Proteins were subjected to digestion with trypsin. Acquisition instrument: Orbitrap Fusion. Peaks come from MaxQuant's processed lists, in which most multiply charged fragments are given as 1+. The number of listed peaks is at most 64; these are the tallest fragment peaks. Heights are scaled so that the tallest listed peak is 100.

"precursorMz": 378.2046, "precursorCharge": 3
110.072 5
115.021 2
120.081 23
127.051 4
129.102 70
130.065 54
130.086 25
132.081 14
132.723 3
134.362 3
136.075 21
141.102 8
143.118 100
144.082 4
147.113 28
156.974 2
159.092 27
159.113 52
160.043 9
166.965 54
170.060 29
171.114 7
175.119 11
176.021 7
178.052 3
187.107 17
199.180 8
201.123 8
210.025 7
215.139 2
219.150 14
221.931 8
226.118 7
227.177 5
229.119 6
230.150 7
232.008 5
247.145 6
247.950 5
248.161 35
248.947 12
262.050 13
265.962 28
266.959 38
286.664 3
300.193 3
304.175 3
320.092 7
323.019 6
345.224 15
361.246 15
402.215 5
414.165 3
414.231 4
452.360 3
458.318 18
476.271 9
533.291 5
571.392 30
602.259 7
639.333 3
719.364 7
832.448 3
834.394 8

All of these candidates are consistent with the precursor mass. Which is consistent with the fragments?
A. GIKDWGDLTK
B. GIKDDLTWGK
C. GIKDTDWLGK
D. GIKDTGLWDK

Which one? A, GIKDWGDLTK. The number of matched b and y ions is 9 for A, 5 for B, 6 for C and 5 for D.

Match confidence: 0.99
Annotation: 147.113 -> y1, 248.161 -> y2, 361.246 -> y3, 476.271 -> y4, 533.291 -> y5, 719.364 -> y6, 834.394 -> y7, 171.114 -> b2, 414.231 -> b4, 129.102 -> y1-H2O, 130.086 -> y1-NH3, 230.150 -> y2-H2O, 141.102 -> b3-H2O^2+, 639.333 -> b6-H2O, 143.118 -> a2, 159.092 -> immonium W